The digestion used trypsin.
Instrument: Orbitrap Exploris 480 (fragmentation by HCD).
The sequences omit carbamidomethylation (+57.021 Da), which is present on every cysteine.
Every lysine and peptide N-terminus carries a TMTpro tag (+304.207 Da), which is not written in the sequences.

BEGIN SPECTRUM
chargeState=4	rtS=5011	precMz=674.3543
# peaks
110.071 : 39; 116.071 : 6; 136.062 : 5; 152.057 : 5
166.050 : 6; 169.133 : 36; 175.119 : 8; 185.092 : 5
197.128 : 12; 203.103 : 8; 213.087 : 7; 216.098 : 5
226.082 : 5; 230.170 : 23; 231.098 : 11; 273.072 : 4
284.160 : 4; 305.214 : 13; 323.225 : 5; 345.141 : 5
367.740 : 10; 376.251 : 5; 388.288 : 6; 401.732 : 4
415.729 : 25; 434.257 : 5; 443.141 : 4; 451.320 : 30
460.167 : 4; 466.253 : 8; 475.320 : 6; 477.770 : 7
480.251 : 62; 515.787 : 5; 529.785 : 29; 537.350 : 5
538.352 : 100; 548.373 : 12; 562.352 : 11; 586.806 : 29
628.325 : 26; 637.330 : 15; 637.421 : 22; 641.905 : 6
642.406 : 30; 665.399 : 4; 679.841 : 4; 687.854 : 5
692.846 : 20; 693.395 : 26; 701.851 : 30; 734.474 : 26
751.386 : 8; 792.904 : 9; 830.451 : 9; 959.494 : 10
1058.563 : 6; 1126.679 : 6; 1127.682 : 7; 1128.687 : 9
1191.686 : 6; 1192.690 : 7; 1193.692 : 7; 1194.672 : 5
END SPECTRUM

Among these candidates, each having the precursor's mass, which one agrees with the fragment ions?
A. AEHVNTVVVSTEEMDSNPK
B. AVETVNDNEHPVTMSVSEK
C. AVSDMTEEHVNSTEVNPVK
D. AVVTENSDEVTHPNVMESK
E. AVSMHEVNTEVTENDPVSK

Best fit: E
Number of matched b and y ions: 3 for A, 3 for B, 4 for C, 4 for D and 19 for E.

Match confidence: 0.99
Marked peaks: 451.320: y1 +K | 538.352: y2 +S | 637.421: y3 +V | 734.474: y4 +P | 367.740: y4^2+ | 376.251: b1 +A | 475.320: b2 +V | 562.352: b3 +S | 693.395: b4 +M | 830.451: b5 +H | 415.729: b5^2+ | 959.494: b6 +E | 480.251: b6^2+ | 1058.563: b7 +V | 529.785: b7^2+ | 586.806: b8^2+ +N | 637.330: b9^2+ +T | 701.851: b10^2+ +E | 751.386: b11^2+ +V | 628.325: b9-H2O^2+ | 692.846: b10-H2O^2+ | 792.904: b12-H2O^2+ | 665.399: a4 | 169.133: internal-PV-CO | 185.092: internal-DP-CO | 197.128: internal-PV | 203.103: internal-TE-CO | 213.087: internal-DP | 216.098: internal-NT | 231.098: internal-TE | 284.160: internal-PVS | 345.141: internal-NTE | 460.167: internal-TEND | 110.071: imm H | 305.214: cleaved tag